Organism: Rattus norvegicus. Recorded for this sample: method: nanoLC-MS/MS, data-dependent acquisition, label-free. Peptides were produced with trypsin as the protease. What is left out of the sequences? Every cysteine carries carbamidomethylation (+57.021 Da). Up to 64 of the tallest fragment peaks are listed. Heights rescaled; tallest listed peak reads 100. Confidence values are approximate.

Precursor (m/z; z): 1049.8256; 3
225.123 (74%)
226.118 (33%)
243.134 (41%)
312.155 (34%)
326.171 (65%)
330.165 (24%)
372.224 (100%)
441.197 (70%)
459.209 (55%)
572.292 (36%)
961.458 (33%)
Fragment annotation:
b2-H2O 225.123
int PQ 226.118
b2 243.134
int ITD-H2O 312.155
b3-H2O 326.171
int ITD 330.165
y3 372.224
b4-H2O 441.197
b4 459.209
b5 572.292
y8 961.458
Likeliest peptide: (+42.01)-SITDILSAEDIAAALQECQDPDTFEPQK
Assignment confidence: 60%
Neutral mass: 3146.455 Da